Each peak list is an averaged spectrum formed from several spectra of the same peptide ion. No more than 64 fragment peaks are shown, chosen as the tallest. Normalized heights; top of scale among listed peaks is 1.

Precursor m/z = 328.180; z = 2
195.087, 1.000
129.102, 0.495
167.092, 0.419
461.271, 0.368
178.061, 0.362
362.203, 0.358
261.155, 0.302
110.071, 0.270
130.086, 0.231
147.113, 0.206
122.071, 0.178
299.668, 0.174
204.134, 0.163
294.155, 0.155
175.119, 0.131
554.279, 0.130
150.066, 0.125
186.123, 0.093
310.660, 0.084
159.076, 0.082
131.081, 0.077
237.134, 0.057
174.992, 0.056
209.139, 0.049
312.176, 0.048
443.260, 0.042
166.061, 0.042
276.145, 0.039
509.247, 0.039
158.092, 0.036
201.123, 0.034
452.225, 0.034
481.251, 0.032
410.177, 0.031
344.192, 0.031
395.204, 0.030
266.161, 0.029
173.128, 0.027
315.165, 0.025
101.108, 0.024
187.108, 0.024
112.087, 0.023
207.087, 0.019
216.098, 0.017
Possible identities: {"GHVTGGK": 0.99}
PTMs: none
Chemical formula: C27H46N10O9
Protein match: 4-alpha-glucanotransferase (malQ, P15977)
Position in protein: 90-96
Protein's organism: Escherichia coli
Labelled peaks:
ion	m/z
Imm-K	101.108
Imm-H	110.071
y1-H2O	129.102
y1-NH3	130.086
TG-CO internal	131.081
y1	147.113
TG internal	159.076
a2	167.092
VT-CO internal	173.128
y2-H2O	186.123
y2-NH3	187.108
b2	195.087
VT internal	201.123
y2	204.134
HV-CO internal	209.139
TGG internal	216.098
HV internal	237.134
y3	261.155
a3	266.161
b3-H2O	276.145
b3	294.155
y6++	299.668
VTGG internal	315.165
y4-H2O	344.192
y4	362.203
b4	395.204
y5-H2O	443.260
b5	452.225
y5	461.271
a6	481.251
b6	509.247

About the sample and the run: The sample was prepared from Escherichia coli. Fragmentation technique: HCD.